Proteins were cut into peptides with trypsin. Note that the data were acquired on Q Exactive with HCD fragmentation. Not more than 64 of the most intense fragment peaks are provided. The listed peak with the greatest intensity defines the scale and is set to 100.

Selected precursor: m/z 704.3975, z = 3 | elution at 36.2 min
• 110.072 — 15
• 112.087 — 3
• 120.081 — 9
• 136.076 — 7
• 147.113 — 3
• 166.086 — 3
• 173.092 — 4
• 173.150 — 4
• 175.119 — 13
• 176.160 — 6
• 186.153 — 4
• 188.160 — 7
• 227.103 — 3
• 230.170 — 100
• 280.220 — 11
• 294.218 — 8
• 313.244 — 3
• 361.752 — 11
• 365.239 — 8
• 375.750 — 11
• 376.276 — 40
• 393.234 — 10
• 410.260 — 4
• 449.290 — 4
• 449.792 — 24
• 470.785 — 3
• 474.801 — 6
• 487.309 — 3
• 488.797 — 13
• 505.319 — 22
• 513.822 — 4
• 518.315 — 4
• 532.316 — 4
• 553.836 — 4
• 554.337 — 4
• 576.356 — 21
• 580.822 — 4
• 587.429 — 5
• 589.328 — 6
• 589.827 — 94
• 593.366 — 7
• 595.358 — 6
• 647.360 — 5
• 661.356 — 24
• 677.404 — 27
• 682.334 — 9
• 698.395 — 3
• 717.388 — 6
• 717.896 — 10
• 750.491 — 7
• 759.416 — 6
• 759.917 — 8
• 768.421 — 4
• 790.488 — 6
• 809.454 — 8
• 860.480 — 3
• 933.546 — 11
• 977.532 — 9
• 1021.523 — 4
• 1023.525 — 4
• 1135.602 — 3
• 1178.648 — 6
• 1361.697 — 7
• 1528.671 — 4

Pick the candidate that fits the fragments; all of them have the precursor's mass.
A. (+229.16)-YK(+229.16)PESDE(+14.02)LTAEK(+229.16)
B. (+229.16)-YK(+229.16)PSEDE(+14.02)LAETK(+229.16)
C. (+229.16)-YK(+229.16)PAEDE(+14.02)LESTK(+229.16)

(+229.16)-YK(+229.16)PESDE(+14.02)LTAEK(+229.16), labeled A. Tally of matched b and y ions: 18 for A, 13 for B and 5 for C.

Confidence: strong, 90%
Peak assignments: 136.076 is immonium Y, 173.092 is internal TA, 227.103 is internal PE, 230.170 is intact tag, 365.239 is a1, 375.750 is b2++, 376.276 is y1, 393.234 is b1, 487.309 is y2-H2O, 488.797 is b4++, 505.319 is y2, 532.316 is b5++, 576.356 is y3, 580.822 is b6-H2O++, 589.827 is b6++, 661.356 is b7++, 677.404 is y4, 698.395 is prec-H2O+++, 717.896 is b8++, 750.491 is b2, 759.416 is b9-H2O++, 759.917 is b9-H2O++ iso1, 768.421 is b9++, 790.488 is y5, 933.546 is y6, 1135.602 is y8, 1178.648 is b6, 1361.697 is y10